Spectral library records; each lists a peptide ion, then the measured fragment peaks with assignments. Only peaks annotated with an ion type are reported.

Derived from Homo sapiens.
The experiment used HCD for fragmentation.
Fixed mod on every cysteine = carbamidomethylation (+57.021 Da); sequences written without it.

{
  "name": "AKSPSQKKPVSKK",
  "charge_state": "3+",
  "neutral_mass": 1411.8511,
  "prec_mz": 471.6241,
  "ions": [[1029.641,3,"y9"],[942.607,2,"y8"],[814.550,3,"y7"],[686.456,6,"y6"],[671.416,3,"y12^2"],[633.881,3,"b12^2"],[607.367,62,"y11^2"],[598.362,13,"y11-H2O^2"],[569.341,3,"internal PSQKK"],[563.851,23,"y10^2"],[558.362,20,"y5"],[554.846,3,"y10-H2O^2"],[540.352,4,"y5-H2O"],[515.325,6,"y9^2"],[465.622,7,"prec-H2O^3"],[448.279,5,"y12^3 M+1"],[447.945,4,"y12^3"],[441.244,3,"internal PSQK"],[428.257,3,"b8^2"],[412.258,3,"internal KPVS"],[400.183,2,"internal SPSQ"],[362.238,4,"y3"],[313.151,2,"internal PSQ"],[287.171,6,"b3"],[279.684,2,"y5^2"],[275.208,2,"y2"],[269.160,4,"b3-H2O"],[257.197,2,"y2-H2O"],[216.134,6,"internal KS"],[200.140,17,"b2"],[198.124,2,"internal KS-H2O"],[185.092,4,"internal SP"],[183.113,4,"b2-NH3"],[157.097,5,"internal SP-CO"],[147.113,9,"y1"],[130.086,6,"y1-NH3"],[129.102,100,"y1-H2O"]]
}
Match confidence: 99%

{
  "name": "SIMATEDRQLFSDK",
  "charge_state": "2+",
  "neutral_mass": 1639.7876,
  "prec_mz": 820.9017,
  "ions": [[1494.691,21,"b13"],[1440.683,29,"y12"],[1423.658,7,"y12-NH3"],[1422.670,3,"y12-H2O"],[1379.658,11,"b12"],[1309.637,29,"y11"],[1292.630,32,"b11"],[1238.599,23,"y10"],[1221.589,3,"y10-NH3"],[1145.556,24,"b10"],[1137.560,15,"y9"],[1119.546,7,"y9-H2O"],[1117.569,9,"a10"],[1032.479,10,"b9"],[1008.517,14,"y8"],[904.414,6,"b8"],[893.491,22,"y7"],[812.398,30,"prec-H2O^2 M+1"],[811.897,22,"prec-H2O^2"],[777.386,3,"y13^2"],[720.844,55,"y12^2"],[711.839,6,"y12-H2O^2"],[655.320,18,"y11^2"],[619.809,8,"y10^2"],[609.327,4,"y5"],[496.241,35,"y4"],[403.202,10,"b4"],[375.209,3,"a4"],[349.171,52,"y3"],[332.164,28,"b3"],[331.162,4,"y3-H2O"],[262.140,33,"y2"],[244.130,3,"y2-H2O"],[203.085,4,"internal MA"],[201.124,65,"b2"],[175.091,3,"internal MA-CO"],[173.129,100,"a2"],[147.113,58,"y1"],[130.087,24,"y1-NH3"],[129.102,36,"y1-H2O"],[120.081,13,"imm F"],[104.053,21,"imm M"]]
}
Match confidence: 99%

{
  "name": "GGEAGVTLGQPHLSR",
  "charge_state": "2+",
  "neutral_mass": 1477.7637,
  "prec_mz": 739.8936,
  "ions": [[1235.698,5,"y12"],[1217.637,4,"b13"],[1164.659,29,"y11"],[1147.632,2,"y11-NH3"],[1107.639,12,"y10"],[1104.557,3,"b12"],[1008.569,100,"y9"],[991.543,3,"y9-NH3"],[907.521,39,"y8"],[870.440,4,"b10"],[852.434,3,"b10-H2O"],[794.434,74,"y7"],[777.410,3,"y7-NH3"],[737.415,10,"y6"],[731.388,3,"prec-NH3^2"],[730.896,5,"prec-H2O^2"],[685.362,5,"b8"],[667.346,9,"b8-H2O"],[657.366,2,"a8"],[618.356,6,"y12^2"],[609.353,62,"y5"],[592.327,3,"y5-NH3"],[582.834,7,"y11^2"],[572.274,8,"b7"],[554.326,3,"y10^2"],[544.278,4,"a7"],[512.299,4,"y4"],[504.790,6,"y9^2"],[471.225,13,"b6"],[453.212,8,"b6-H2O"],[443.229,15,"a6"],[375.239,6,"y3"],[372.155,15,"b5"],[354.144,5,"b5-H2O"],[344.160,2,"a5"],[329.185,3,"internal AGVT"],[315.134,10,"b4"],[297.123,3,"b4-H2O"],[287.138,2,"a4"],[262.154,13,"y2"],[258.148,3,"internal GVT"],[258.111,5,"internal GEA"],[244.095,17,"b3"],[235.122,3,"internal PH"],[201.089,5,"internal EA"],[187.073,3,"internal GE"],[175.121,4,"y1"],[115.052,6,"b2"]]
}
Match confidence: 99%